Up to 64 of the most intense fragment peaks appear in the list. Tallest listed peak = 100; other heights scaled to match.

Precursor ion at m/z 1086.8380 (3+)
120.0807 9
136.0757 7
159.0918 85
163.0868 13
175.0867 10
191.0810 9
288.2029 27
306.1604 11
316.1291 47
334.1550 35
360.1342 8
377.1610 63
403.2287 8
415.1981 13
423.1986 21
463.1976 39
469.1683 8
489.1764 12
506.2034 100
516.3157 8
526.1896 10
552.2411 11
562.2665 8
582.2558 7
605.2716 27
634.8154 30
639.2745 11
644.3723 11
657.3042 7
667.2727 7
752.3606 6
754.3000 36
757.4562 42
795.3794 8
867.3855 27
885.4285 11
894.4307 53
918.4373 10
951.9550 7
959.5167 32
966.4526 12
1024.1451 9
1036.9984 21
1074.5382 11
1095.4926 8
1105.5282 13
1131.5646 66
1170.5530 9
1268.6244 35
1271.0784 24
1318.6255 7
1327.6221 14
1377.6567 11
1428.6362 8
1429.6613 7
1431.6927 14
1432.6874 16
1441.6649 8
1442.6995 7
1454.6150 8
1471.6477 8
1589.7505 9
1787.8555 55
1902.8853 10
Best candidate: [Carbamyl]-FWEVISDEHGIDPTGTYHGDSDLQLDRI (99%)
Modified residues: carbamylation on the N-terminus
Error: +0.6 ppm
Protein match: Tubulin beta chain (TUBB, P07437)
Position in protein: 20-47
Organism: Homo sapiens
Observed mass: 3257.492 Da
What each peak is: 288.20 y2 | 403.23 y3 | 516.32 y4 | 644.37 y5 | 757.46 y6 | 959.52 y8 | 1074.54 y9 | 1131.56 y10 | 1268.62 y11 | 634.82 y11^2 | 1431.69 y12 | 1589.75 y14 | 795.38 y14^2 | 1787.86 y16 | 894.43 y16^2 | 1902.89 y17 | 1037.00 y19^2 | 1105.53 y20^2 | 1271.08 y23^2 | 1327.62 y24^2 | 918.44 y25^3 | 1441.66 y26^2 | 191.08 b1 | 377.16 b2 | 506.20 b3 | 605.27 b4 | 1471.65 b12 | 1428.64 b25^2 | 885.43 y16-H2O^2 | 1318.63 y24-H2O^2 | 163.09 a1 | 316.13 int. WE | 415.20 int. WEV | 423.20 int. HGID | 469.17 int. SDEH | 120.08 Imm-F | 136.08 Imm-Y | 159.09 Imm-W | 1432.69 y12 13C

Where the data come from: The sample under study is from Homo sapiens. Conditions of this sample: clinical group: histologically normal; time: adult; material: monocytes; extract: basic reversed-phase peptide fractionation; method: basic reversed-phase fractionation, LTQ Orbitrap Elite; fraction: 13. Precursors were fragmented using HCD.